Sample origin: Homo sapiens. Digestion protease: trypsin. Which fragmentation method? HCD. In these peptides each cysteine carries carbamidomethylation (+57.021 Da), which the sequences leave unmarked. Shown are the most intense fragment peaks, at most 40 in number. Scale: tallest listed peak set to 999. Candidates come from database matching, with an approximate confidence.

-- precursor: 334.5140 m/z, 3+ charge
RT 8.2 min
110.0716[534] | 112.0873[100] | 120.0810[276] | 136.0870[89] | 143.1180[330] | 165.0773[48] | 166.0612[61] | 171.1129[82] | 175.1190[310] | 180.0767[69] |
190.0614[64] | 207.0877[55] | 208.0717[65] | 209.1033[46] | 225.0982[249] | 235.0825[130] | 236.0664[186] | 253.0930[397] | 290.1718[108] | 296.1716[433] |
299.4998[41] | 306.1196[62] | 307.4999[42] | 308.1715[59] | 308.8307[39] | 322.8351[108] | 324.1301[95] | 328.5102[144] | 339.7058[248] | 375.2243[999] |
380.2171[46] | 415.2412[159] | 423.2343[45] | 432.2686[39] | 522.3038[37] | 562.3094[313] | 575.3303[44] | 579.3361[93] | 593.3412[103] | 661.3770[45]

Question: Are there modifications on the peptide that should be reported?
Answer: No modification to report.

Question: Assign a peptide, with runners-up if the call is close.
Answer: DHAVFTRR
Est. probability: 99%

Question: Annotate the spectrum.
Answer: 375.2243 = y6 2+, 110.0716 = H immonium, 296.1716 = y7 3+, 253.0930 = b2, 143.1180 = internal AV-CO, 562.3094 = y4-NH3, 175.1190 = y1, 120.0810 = F immonium, 225.0982 = a2, 339.7058 = y5 2+, 415.2412 = y3-NH3, 328.5102 = prec-H2O 3+, 235.0825 = b2-H2O, 290.1718 = y4 2+, 112.0873 = R-NH3 immonium, 324.1301 = b3, 579.3361 = y4, 171.1129 = internal AV, 306.1196 = b3-H2O, 308.1715 = internal HAV, 209.1033 = internal HA, 661.3770 = y5-NH3, 432.2686 = y3